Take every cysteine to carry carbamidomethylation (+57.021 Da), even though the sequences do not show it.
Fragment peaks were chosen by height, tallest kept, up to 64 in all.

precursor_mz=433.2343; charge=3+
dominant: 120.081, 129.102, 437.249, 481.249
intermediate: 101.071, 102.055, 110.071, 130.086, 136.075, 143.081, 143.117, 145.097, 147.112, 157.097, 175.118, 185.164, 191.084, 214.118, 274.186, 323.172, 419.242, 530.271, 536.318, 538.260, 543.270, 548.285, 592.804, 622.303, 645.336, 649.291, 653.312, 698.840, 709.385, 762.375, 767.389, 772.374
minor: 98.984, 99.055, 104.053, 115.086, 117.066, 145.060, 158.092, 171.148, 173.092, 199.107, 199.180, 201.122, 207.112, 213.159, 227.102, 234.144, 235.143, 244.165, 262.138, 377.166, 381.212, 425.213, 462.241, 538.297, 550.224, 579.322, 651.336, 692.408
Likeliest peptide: IVRDYDVYVR (confidence 99%)
PTMs: none
Calculated mass: 1296.6826 Da
Explained intensity: 25%
Backbone bonds with an ion: 6 of 9
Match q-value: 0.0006
Protein's organism: Sparus aurata
Observed mass: 1296.681 Da
Residues whose order the peaks leave open: R3-D6
Peak assignments:
175.118 → y1
274.186 → y2
437.249 → y3
536.318 → y4
543.270 → y8++
592.804 → y9++
213.159 → b2
762.375 → b6
158.092 → y1-NH3
185.164 → a2
550.224 → internal RDYD
136.075 → imm. Y

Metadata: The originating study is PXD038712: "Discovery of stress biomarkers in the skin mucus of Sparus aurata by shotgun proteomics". Sample species: Sparus aurata. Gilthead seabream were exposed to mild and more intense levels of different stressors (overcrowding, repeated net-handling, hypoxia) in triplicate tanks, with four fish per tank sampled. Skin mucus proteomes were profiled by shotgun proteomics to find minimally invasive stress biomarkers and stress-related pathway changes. Sample details: material: skin mucus; treatment: hypoxia. Digest: trypsin. The data come from Q Exactive.